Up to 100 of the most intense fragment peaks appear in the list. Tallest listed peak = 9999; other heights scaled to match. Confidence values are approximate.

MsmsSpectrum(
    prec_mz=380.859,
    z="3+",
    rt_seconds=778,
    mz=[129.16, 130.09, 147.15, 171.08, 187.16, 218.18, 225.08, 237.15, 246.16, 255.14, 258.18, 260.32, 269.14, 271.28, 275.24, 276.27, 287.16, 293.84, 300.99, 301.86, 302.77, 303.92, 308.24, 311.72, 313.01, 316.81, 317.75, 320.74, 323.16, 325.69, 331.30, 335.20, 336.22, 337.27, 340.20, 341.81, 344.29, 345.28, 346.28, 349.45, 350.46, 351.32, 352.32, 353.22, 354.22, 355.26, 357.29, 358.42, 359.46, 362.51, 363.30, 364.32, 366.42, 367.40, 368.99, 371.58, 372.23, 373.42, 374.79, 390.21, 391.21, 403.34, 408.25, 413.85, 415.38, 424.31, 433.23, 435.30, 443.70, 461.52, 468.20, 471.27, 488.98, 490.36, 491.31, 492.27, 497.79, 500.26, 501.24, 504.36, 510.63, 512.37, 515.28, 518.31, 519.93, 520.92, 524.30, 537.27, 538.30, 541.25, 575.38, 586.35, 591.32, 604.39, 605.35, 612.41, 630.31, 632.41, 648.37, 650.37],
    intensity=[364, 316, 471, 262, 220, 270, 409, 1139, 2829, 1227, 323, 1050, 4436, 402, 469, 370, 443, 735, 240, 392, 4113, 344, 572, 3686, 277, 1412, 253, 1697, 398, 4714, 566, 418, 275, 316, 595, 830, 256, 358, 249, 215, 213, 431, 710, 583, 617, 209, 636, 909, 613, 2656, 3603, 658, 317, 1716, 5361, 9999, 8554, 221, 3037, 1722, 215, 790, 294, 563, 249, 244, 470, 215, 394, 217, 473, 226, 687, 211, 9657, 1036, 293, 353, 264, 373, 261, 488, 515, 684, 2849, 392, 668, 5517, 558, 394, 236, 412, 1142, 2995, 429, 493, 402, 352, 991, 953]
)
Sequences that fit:
- VHNGEITNEK - almost certain, 99%
Mods: none
Molecular formula: C47H77N15O18
Calculated monoisotopic mass: 1139.5571 Da
Share of listed intensity explained: 49%
Bond coverage: 6 of 9
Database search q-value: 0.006
Measured neutral mass: 1139.555 Da
Fragment ions: y1 147.15 | b2 237.15 | y4^2 246.16 | b5-H2O^2 260.32 | b5^2 269.14 | y5^2 302.77 | b6-H2O^2 316.81 | b6^2 325.69 | y6-H2O^2 358.42 | y6^2 or b7-H2O^2 367.40 | y3-H2O 372.23 | y3-H2O+i 373.42 | precursor-H2O^3 374.79 | y3 390.21 | b4 408.25 | y4 491.31 | y4+i 492.27 | b5 537.27 | b5+i 538.30 | y5 604.39 | y5+i 605.35 | b6 650.37

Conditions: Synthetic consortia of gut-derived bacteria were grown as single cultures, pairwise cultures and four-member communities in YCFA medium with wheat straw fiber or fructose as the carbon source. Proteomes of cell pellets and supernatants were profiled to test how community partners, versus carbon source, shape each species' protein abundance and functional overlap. The protein sample was treated with trypsin for digestion. The technique used to fragment the peptides was CID. Fragment m/z values are accurate only to about 0.5.